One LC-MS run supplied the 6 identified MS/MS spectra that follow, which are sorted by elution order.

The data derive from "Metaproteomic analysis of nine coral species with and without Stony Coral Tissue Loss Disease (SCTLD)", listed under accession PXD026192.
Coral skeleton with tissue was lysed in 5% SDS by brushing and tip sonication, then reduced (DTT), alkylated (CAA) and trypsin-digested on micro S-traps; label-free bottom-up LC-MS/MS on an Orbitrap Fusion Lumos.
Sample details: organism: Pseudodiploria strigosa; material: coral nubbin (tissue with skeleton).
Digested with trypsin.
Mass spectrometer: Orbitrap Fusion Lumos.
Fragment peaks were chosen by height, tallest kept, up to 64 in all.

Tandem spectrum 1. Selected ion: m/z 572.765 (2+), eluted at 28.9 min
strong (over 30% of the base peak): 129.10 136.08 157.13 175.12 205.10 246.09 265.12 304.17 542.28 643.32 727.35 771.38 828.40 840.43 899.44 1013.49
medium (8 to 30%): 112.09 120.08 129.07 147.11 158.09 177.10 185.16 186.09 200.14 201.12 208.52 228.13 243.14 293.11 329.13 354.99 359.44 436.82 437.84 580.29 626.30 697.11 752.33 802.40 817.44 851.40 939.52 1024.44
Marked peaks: 175.12 [y1 +R]; 542.28 [y4 +GFY]; 643.32 [y5 +T]; 771.38 [y6 +Q]; 828.40 [y7 +G]; 899.44 [y8 +A]; 1013.49 [y9 +N]; 246.09 [b2 +MN]; 158.09 [y1-NH3]; 626.30 [y5-NH3]; 129.07 [internal-AG]; 177.10 [internal-GF-CO]; 186.09 [internal-NA]; 205.10 [internal-GF]; 112.09 [immonium R-NH3]; 120.08 [immonium F]; 136.08 [immonium Y]
Best candidate: MNAGQTGFYR
Confidence in the match: 99%
PTMs: none; Bonds covered: 7 of 9; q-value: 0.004; Precursor neutral mass: 1143.515 Da

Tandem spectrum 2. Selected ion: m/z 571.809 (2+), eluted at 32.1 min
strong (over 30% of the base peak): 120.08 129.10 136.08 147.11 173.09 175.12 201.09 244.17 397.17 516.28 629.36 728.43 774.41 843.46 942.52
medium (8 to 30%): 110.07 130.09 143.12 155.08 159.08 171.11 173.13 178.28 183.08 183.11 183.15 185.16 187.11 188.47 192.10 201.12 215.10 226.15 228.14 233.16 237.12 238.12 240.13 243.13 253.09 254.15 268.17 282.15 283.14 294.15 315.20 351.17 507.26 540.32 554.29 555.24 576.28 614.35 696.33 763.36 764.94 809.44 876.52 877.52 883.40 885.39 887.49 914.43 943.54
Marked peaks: 147.11 [y1 +K]; 244.17 [y2 +P]; 315.20 [y3 +A]; 516.28 [y5 +NS]; 629.36 [y6 +I]; 728.43 [y7 +V]; 843.46 [y8 +D]; 942.52 [y9 +V]; 201.09 [b2 +EA]; 129.10 [y1-H2O]; 130.09 [y1-NH3]; 226.15 [y2-H2O]; 183.08 [b2-H2O]; 282.15 [b3-H2O]; 397.17 [b4-H2O]; 173.09 [a2]
Best candidate: EAVDVINSAPK
Confidence in the match: 99%
PTMs: none; Bonds covered: 8 of 10; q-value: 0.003; Precursor neutral mass: 1141.603 Da

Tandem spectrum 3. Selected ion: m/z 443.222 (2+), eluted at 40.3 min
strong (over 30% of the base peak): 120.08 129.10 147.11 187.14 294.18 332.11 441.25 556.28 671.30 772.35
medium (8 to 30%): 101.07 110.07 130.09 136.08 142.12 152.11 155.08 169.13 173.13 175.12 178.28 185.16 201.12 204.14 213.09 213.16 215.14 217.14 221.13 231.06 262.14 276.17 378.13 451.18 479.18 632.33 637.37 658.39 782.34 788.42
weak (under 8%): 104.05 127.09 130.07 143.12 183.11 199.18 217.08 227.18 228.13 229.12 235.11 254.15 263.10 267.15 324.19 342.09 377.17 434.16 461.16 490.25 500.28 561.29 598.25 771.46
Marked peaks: 147.11 [y1 +K]; 294.18 [y2 +F]; 441.25 [y3 +F]; 556.28 [y4 +D]; 671.30 [y5 +D]; 772.35 [y6 +T]; 215.14 [b2 +LT]; 129.10 [y1-H2O]; 130.09 [y1-NH3]; 276.17 [y2-H2O]; 187.14 [a2]; 217.08 [internal-TD]; 231.06 [internal-DD]; 235.11 [internal-DF-CO]; 263.10 [internal-DF]; 332.11 [internal-TDD]; 378.13 [internal-DDF]; 479.18 [internal-TDDF]; 120.08 [immonium F]
Best candidate: LTDDFFK
Confidence in the match: 99%
PTMs: none; Bonds covered: 6 of 6; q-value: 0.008; Precursor neutral mass: 884.429 Da

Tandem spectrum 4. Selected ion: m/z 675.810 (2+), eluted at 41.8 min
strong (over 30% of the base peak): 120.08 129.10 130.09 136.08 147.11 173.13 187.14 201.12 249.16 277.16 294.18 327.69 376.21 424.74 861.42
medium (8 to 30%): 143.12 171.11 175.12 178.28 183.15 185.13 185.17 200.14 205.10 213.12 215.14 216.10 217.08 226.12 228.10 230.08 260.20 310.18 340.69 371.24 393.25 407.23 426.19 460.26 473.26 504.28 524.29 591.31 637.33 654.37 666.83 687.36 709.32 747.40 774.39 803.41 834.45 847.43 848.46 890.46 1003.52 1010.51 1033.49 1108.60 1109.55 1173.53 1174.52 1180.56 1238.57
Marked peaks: 147.11 [y1 +K]; 294.18 [y2 +F]; 393.25 [y3 +V]; 524.29 [y4 +M]; 687.36 [y5 +Y]; 774.39 [y6 +S]; 861.42 [y7 +S]; 171.11 [b2 +IG]; 129.10 [y1-H2O]; 130.09 [y1-NH3]; 277.16 [y2-NH3]; 143.12 [a2]; 120.08 [immonium F]; 136.08 [immonium Y]
Best candidate: IGDGM[Oxidation]SSYMVFK
Confidence in the match: 99%
PTMs: oxidation on M5; Bonds covered: 8 of 11; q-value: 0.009; Precursor neutral mass: 1349.605 Da

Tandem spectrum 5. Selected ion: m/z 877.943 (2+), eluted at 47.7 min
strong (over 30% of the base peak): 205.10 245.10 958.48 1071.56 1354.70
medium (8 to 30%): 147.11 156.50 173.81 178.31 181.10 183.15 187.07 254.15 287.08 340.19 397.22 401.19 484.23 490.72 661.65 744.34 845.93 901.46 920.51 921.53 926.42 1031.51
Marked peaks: 147.11 [y1 +K]; 901.46 [y8]; 958.48 [y9 +G]; 1071.56 [y10 +L]; 1354.70 [y12 +PW]; 254.15 [b3 +VGP]; 401.19 [b4 +M[Oxidation]]; 187.07 [internal-DA]; 245.10 [internal-PM[Oxidation]]; 397.22 [internal-PWL]
Best candidate: VGPM[Oxidation]PWLGPQTEDAIK
Confidence in the match: 90%
PTMs: oxidation on M4; Bonds covered: 6 of 15; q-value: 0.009; Precursor neutral mass: 1753.871 Da

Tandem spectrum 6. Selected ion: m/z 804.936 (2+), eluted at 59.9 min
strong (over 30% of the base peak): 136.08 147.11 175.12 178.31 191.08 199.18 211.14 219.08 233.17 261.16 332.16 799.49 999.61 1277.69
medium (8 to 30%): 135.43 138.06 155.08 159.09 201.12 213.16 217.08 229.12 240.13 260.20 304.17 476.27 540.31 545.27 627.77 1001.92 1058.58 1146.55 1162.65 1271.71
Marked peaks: 147.11 [y1 +K]; 260.20 [y2 +I]; 476.27 [y4 +TD]; 799.49 [y7 +PLI]; 999.61 [y9 +SI]; 1277.69 [y11 +DY]; 219.08 [b2 +M[Oxidation]A]; 332.16 [b3 +I]; 155.08 [b2-CH4SO]; 191.08 [a2]; 304.17 [a3]; 201.12 [internal-SI]; 211.14 [internal-IP]; 217.08 [internal-TD]; 229.12 [internal-ID]; 540.31 [internal-PLITD]; 136.08 [immonium Y]
Best candidate: M[Oxidation]AIDYSIPLITDIK
Confidence in the match: 99%
PTMs: oxidation on M1; Bonds covered: 7 of 13; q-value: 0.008; Precursor neutral mass: 1607.857 Da